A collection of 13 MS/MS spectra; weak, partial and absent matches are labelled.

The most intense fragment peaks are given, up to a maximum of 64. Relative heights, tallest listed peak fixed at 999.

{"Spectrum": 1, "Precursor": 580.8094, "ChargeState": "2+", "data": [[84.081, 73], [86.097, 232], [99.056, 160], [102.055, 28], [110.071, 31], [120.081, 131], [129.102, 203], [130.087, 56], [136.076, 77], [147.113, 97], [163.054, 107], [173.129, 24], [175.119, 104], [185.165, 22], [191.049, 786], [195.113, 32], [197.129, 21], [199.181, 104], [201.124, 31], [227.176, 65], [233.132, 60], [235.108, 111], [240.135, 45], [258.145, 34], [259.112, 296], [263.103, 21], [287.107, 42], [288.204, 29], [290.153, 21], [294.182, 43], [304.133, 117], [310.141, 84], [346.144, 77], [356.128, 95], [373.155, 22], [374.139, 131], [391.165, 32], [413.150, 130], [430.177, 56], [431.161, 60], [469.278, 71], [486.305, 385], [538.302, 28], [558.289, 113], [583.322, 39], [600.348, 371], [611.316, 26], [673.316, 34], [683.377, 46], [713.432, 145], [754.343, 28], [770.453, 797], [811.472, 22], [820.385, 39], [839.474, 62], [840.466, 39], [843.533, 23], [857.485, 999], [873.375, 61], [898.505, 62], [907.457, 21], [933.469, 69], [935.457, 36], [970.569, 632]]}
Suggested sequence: [+42.0106]-M[+15.9949]ISGLNPTLR isolated at M+1
Match probability: 0.90
Alternative assignments: none in contention
Modifications: acetylation on the N-terminus and oxidation on M1
Intensity explained: 51%
Residues the ladder does not order: P7-T8
Fragment annotation:
immonium L/I: 86.10
internal-IS-CO: 173.13
y1: 175.12
internal-IS: 201.12
internal-ISG-H2O: 240.14
internal-ISG: 258.15
y2: 288.20
y4-NH3: 469.28
y4: 486.31
y5-NH3: 583.32
y5: 600.35
y6: 713.43
b7-NH3: 754.34
y7: 770.45
y8-H2O: 839.47
y8-NH3: 840.47
y8: 857.49
y9: 970.57

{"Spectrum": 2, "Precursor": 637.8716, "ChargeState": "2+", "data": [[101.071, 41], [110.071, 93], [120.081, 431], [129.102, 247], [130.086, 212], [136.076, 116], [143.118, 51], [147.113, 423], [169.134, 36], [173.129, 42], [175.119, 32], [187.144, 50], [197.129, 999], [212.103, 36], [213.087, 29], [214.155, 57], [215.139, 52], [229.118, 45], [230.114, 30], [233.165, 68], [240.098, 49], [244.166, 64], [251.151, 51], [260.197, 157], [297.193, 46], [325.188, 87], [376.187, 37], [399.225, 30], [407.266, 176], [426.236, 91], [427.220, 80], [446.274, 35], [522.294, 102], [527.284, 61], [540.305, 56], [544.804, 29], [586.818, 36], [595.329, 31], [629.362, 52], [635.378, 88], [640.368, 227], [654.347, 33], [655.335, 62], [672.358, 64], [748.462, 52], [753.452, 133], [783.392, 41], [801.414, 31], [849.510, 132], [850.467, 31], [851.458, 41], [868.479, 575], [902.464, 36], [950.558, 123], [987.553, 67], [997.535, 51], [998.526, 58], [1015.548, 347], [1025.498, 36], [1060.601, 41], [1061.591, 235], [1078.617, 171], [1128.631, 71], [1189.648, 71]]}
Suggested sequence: unidentified

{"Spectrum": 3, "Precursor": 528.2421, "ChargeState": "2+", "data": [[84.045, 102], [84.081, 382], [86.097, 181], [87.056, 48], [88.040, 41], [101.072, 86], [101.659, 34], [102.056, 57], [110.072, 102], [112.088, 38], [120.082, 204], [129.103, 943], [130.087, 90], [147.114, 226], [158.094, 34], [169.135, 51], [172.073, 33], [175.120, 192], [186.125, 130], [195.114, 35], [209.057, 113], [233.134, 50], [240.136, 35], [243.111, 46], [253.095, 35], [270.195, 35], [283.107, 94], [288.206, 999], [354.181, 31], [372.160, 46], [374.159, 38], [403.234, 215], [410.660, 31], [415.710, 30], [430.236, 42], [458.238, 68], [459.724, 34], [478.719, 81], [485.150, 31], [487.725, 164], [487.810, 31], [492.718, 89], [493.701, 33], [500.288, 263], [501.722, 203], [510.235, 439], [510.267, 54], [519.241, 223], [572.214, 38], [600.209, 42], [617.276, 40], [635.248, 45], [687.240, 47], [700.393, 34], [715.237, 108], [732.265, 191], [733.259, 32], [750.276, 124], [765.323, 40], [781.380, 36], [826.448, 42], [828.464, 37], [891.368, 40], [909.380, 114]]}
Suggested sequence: unassigned

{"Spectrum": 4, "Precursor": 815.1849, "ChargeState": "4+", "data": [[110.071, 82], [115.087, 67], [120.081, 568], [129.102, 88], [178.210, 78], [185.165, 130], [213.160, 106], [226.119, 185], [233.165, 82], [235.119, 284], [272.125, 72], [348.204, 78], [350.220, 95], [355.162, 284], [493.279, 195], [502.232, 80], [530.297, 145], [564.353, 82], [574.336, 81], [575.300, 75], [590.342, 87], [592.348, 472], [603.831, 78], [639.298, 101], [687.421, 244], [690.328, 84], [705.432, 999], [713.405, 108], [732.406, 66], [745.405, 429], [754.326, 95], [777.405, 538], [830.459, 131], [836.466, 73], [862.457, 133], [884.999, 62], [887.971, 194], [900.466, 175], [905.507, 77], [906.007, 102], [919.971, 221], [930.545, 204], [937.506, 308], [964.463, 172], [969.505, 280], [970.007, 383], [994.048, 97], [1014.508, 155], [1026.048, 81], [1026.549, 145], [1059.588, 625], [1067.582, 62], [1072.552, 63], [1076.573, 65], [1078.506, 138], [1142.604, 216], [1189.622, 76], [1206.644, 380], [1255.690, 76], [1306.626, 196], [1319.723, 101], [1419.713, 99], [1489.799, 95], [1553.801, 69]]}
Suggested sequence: EILHVIPQEFIVDGIPHIKNPIDM[+15.9949]M[+15.9949]GIR isolated at M+1
Match probability: 0.99
Alternative assignments: none in contention
Modifications: oxidation on M24 and oxidation on M25
Intensity explained: 73%
Residues the ladder does not order: E1-H4, P7-Q8, I11-V12, G14-I15, P16-K19, P21-I22, M24-R28
Fragment annotation:
immonium H: 110.07
immonium F: 120.08
internal-VI-CO: 185.17
internal-VI: 213.16
internal-PQ: 226.12
internal-PH: 235.12
internal-VDG: 272.13
internal-IPH: 348.20
internal-LHV: 350.22
internal-PQE: 355.16
b4: 493.28
internal-PQEF: 502.23
b9^2: 530.30
a5: 564.35
b5-H2O: 574.34
y5-CH4SO: 575.30
internal-PHIKN: 590.34
b5: 592.35
b10^2: 603.83
y5: 639.30
b6-H2O: 687.42
y6-CH4SO: 690.33
b6: 705.43
y13-CH4SO^2: 745.41
y6: 754.33
y13^2: 777.41
y15-CH4SO^2: 830.46
y15^2: 862.46
y16-CH4SO^2: 887.97
y8-CH4SO: 900.47
y16^2: 919.97
b8: 930.55
y8: 964.46
y9-CH4SO: 1014.51
b9: 1059.59
y9: 1078.51
y10-CH4SO: 1142.60
b10-NH3: 1189.62
y11-CH4SO: 1255.69
y13-CH4SO: 1489.80
y13: 1553.80

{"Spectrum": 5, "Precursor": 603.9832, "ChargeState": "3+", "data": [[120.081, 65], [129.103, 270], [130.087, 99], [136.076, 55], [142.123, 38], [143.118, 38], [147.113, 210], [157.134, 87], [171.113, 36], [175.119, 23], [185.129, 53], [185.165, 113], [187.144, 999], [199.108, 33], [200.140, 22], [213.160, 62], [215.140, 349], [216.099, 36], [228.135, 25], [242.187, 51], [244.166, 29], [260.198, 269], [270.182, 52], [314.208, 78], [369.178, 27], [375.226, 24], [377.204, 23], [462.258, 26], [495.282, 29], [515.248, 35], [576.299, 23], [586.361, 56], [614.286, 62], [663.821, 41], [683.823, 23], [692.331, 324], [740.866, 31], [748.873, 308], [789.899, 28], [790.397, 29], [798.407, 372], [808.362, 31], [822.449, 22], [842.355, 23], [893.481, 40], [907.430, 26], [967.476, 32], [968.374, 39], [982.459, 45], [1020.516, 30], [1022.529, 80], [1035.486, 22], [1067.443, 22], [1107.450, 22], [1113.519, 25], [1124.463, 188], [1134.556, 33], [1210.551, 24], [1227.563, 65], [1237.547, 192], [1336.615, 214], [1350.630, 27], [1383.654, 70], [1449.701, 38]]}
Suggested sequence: no reliable match

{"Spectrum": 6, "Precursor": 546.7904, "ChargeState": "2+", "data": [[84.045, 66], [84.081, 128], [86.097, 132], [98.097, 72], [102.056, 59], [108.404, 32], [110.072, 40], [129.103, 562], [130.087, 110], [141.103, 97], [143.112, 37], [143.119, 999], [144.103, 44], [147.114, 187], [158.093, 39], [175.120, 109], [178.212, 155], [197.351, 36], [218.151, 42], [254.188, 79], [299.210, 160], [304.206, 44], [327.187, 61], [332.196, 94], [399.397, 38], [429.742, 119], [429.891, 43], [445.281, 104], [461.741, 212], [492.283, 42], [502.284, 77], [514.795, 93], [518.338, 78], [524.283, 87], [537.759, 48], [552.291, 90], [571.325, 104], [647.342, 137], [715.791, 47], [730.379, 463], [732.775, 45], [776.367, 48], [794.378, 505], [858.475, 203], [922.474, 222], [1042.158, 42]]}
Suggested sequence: [+42.0106]-KKGEEFGQK
Match probability: 0.98
Alternative assignments: none in contention
Modifications: acetylation on the N-terminus
Intensity explained: 54%
Residues the ladder does not order: G3-F6, G7-Q8
Fragment annotation:
immonium E-H2O: 84.05
immonium K-NH3: 84.08
immonium E: 102.06
y1-H2O: 129.10
y1-NH3: 130.09
a1: 143.12
y1: 147.11
b2: 299.21
y3: 332.20
y8^2: 461.74
y7-H2O: 776.37
y7: 794.38
y8: 922.47

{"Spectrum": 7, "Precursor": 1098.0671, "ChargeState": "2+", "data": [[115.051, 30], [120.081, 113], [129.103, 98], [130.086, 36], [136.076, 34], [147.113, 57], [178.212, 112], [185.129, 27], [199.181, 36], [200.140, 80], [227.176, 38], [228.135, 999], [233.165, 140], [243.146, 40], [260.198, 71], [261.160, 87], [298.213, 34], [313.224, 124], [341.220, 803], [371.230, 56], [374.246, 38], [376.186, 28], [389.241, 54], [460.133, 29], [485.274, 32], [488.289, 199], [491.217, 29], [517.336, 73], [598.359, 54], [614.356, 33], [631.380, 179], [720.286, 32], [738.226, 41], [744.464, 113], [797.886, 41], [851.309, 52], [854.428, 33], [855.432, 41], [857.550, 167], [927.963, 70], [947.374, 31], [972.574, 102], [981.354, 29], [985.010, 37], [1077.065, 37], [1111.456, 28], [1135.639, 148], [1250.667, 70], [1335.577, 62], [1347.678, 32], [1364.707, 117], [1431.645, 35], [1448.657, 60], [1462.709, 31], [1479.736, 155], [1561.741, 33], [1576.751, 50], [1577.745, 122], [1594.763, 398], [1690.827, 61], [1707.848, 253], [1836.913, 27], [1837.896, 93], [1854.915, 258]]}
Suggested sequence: [+42.0106]-ALIFIDDNDYDLLNKELK isolated at M+1
Match probability: 0.99
Alternative assignments: none in contention
Modifications: acetylation on the N-terminus
Intensity explained: 83%
Residues the ladder does not order: A1-I3
Fragment annotation:
immonium F: 120.08
y1-H2O: 129.10
y1-NH3: 130.09
immonium Y: 136.08
y1: 147.11
internal-LI-CO: 199.18
internal-LN-CO: 200.14
internal-LI: 227.18
internal-LN: 228.14
internal-IF-CO: 233.17
internal-NK: 243.15
y2: 260.20
internal-IF: 261.16
internal-LLN: 341.22
y3-H2O: 371.23
internal-LIF: 374.25
internal-FID: 376.19
y3: 389.24
internal-DDND: 460.13
internal-LNKE: 485.27
internal-FIDD: 491.22
y4: 517.34
y5-NH3: 614.36
y5: 631.38
y6: 744.46
y13^2: 797.89
y14^2: 854.43
y7: 857.55
y15^2: 927.96
y8: 972.57
y9: 1135.64
y10: 1250.67
y11-NH3: 1347.68
y11: 1364.71
y12-NH3: 1462.71
y12: 1479.74
y13-H2O: 1576.75
y13-NH3: 1577.75
y13: 1594.76
y14-NH3: 1690.83
y14: 1707.85
y15-H2O: 1836.91
y15-NH3: 1837.90
y15: 1854.92

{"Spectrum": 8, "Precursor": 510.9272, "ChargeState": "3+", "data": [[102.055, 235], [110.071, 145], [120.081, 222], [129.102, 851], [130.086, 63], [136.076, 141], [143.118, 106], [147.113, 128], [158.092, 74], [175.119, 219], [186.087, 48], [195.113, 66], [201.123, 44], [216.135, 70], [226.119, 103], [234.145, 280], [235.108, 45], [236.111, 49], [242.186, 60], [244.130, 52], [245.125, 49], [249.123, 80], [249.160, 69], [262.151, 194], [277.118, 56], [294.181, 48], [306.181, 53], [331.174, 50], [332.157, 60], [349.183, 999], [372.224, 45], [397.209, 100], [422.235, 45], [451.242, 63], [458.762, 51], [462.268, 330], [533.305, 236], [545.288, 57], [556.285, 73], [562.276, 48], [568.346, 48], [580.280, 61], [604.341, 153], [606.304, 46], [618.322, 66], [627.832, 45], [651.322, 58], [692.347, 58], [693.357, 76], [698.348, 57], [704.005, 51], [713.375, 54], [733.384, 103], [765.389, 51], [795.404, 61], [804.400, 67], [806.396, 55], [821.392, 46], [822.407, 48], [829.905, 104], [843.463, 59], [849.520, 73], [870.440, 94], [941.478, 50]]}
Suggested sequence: unassigned

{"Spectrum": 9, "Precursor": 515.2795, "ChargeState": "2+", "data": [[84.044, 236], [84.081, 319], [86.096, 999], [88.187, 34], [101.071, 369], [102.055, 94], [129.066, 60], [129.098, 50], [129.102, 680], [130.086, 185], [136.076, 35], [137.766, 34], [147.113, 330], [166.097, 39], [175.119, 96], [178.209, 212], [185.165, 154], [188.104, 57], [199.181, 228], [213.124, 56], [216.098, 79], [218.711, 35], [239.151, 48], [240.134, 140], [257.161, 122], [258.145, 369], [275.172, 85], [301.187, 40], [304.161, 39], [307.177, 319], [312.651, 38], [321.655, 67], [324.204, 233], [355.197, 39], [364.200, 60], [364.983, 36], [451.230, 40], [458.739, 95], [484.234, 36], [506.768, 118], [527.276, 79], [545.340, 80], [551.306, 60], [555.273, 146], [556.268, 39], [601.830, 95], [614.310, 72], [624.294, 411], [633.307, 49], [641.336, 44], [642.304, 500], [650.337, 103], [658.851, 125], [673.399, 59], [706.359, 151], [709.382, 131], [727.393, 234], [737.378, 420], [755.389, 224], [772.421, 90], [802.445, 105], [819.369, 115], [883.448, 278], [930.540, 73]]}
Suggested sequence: unidentified

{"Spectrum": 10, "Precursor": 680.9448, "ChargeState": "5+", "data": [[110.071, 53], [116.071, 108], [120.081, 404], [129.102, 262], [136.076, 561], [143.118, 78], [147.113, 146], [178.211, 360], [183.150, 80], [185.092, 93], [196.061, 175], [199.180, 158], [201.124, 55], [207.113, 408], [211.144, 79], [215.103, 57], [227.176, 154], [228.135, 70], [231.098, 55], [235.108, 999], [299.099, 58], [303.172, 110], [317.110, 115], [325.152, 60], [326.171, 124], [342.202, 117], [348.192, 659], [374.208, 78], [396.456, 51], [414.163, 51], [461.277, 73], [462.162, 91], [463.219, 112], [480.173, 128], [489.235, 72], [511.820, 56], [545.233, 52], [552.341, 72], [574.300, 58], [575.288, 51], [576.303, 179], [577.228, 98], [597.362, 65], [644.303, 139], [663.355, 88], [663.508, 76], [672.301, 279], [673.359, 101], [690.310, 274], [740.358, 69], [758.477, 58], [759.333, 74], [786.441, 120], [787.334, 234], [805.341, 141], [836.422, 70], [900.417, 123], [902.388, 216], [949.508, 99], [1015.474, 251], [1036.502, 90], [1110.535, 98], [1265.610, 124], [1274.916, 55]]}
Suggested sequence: no confident match

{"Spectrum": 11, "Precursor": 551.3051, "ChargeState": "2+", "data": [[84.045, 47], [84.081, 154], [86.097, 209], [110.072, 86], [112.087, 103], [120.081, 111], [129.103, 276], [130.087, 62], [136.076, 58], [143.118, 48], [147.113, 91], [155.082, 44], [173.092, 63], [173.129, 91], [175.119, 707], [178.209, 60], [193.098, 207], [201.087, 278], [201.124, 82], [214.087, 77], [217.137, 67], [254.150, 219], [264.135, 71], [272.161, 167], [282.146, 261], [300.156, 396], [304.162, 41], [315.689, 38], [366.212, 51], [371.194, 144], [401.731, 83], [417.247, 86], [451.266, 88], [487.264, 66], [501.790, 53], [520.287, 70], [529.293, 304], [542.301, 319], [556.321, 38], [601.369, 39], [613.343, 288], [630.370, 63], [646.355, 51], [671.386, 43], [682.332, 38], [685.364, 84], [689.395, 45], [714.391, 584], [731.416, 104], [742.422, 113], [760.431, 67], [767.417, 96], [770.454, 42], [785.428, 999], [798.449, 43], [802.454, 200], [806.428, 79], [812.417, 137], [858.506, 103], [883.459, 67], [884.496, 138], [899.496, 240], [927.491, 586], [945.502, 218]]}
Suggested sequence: [+42.0106]-GTVATGRIER
Match probability: 0.99
Alternative assignments: none in contention
Modifications: acetylation on the N-terminus
Intensity explained: 68%
Residues the ladder does not order: G6-R7
Fragment annotation:
immonium E-H2O: 84.05
immonium L/I: 86.10
immonium R-NH3: 112.09
a2: 173.09
internal-TV-CO: 173.13
y1: 175.12
b2: 201.09
internal-TV: 201.12
a3: 272.16
b3-H2O: 282.15
b3: 300.16
y2: 304.16
y5^2: 315.69
y6^2: 366.21
b4: 371.19
y7^2: 401.73
y3: 417.25
y8^2: 451.27
y9^2: 501.79
precursor-H2O^2: 542.30
y4-NH3: 556.32
y5-NH3: 613.34
y5: 630.37
b7: 685.36
y6-NH3: 714.39
y6: 731.42
a8: 770.45
y7-NH3: 785.43
b8: 798.45
y7: 802.45
y8-NH3: 884.50
a9: 899.50
b9: 927.49

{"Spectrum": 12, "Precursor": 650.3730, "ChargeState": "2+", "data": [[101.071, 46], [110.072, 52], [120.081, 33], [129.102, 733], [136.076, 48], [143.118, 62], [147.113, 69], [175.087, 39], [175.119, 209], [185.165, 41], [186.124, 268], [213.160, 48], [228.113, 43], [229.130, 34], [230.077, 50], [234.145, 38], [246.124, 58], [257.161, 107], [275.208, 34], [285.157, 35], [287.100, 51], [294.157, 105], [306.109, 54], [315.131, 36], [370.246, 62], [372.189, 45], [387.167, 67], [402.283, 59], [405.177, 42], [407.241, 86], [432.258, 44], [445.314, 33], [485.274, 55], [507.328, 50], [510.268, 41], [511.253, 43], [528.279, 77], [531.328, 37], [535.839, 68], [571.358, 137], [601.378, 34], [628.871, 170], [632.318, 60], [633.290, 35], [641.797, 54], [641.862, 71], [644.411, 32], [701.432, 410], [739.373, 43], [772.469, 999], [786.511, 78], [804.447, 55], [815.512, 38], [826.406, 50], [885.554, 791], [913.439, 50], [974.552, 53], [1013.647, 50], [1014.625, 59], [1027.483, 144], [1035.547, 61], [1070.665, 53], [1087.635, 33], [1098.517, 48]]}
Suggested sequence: [+42.0106]-DAGKIAGLEVKR isolated at M+1
Match probability: 0.90
Alternative assignments: none in contention
Modifications: acetylation on the N-terminus
Intensity explained: 50%
Residues the ladder does not order: V10-K11
Fragment annotation:
y1: 175.12
internal-GK: 186.12
internal-AGK: 257.16
internal-AGKI: 370.25
y3: 402.28
y9^2: 507.33
y4: 531.33
y10^2: 535.84
y11^2: 571.36
y5: 644.41
y6: 701.43
y7: 772.47
y8: 885.55
y9: 1013.65
y10: 1070.67

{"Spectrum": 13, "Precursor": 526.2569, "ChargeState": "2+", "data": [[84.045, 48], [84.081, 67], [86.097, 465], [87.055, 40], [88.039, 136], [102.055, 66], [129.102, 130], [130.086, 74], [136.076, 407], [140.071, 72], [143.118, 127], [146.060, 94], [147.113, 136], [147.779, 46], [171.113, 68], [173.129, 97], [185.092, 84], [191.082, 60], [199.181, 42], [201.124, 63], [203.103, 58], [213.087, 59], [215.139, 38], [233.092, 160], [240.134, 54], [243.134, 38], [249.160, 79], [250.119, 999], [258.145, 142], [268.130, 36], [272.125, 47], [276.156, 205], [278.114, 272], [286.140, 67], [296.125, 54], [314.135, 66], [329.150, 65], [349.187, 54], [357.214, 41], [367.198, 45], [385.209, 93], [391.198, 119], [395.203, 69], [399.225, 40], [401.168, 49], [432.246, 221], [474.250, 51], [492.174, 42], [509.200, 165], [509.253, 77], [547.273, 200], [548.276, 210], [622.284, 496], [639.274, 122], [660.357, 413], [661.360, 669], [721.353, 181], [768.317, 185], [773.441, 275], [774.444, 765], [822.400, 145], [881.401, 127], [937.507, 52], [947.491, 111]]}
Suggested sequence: NYLNN[+0.9840]VDAK
Match probability: 0.90
Alternative assignments: none in contention
Modifications: deamidation on N5
Intensity explained: 36%
Residues the ladder does not order: N1-Y2, V6-A8
Fragment annotation:
immonium K-NH3: 84.08
immonium L/I: 86.10
a1: 87.06
immonium D: 88.04
y1-H2O: 129.10
y1-NH3: 130.09
immonium Y: 136.08
y1: 147.11
y2-NH3: 201.12
a2: 250.12
b2: 278.11
internal-VDA: 286.14
internal-NN[+0.9840]V: 329.15
b3: 391.20
internal-N[+0.9840]VDA: 401.17
y4: 432.25
y5: 547.27

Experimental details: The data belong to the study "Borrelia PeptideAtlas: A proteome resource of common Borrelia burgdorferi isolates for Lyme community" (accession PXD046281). Species sampled: Borreliella burgdorferi. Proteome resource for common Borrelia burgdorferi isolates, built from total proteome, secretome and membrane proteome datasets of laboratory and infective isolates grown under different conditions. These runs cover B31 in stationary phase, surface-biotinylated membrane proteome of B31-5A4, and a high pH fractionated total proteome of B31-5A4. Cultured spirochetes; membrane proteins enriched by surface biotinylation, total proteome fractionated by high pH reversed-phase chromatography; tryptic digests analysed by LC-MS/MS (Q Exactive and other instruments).